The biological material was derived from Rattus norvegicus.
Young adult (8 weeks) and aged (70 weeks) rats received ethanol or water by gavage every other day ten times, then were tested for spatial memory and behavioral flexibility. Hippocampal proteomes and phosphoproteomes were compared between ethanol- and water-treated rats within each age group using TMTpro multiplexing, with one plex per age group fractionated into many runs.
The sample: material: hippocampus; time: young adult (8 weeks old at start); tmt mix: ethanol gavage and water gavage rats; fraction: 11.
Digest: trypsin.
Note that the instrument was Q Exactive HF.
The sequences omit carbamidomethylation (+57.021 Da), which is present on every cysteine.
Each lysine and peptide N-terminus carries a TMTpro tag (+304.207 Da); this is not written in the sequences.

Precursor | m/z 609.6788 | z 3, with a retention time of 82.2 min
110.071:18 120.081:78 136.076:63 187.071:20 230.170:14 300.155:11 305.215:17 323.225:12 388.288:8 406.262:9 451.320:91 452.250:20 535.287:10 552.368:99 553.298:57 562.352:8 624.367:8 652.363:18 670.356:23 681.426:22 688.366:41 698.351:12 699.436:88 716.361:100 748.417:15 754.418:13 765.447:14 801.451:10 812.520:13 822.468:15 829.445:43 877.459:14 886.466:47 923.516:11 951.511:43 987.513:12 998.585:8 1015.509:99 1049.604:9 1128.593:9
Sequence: M(ox)TYIGEIFTK
How sure: 99%
Not ruled out: none found
PTMs: oxidation on M1
Explained intensity: 87%
Cleavages seen: 9 of 9
Source protein: Serpin B6 (Serpinb6a, A0ABK0LM84)
Location: 274-283
Precursor neutral mass: 1826.015 Da
Peak labels:
110.071 18 unknown
120.081 78 imm F
136.076 63 imm Y
187.071 20 internal GE
230.170 14 unknown
300.155 11 internal IGE
305.215 17 cleaved tag
323.225 12 unknown
388.288 8 unknown
406.262 9 unknown
451.320 91 y1+
452.250 20 b1+
535.287 10 b2-H2O+
552.368 99 y2+
553.298 57 b2+
562.352 8 unknown
624.367 8 unknown
652.363 18 b3-CH4SO+
670.356 23 unknown
681.426 22 y3-H2O+
688.366 41 a3+
698.351 12 b3-H2O+
699.436 88 y3+
716.361 100 b3+
748.417 15 unknown
754.418 13 unknown
765.447 14 b4-CH4SO+
801.451 10 a4+
812.520 13 y4+
822.468 15 b5-CH4SO+
829.445 43 b4+
877.459 14 unknown
886.466 47 b5+
923.516 11 unknown
951.511 43 b6-CH4SO+
987.513 12 a6+
998.585 8 y6+
1015.509 99 b6+
1049.604 9 unknown
1128.593 9 b7+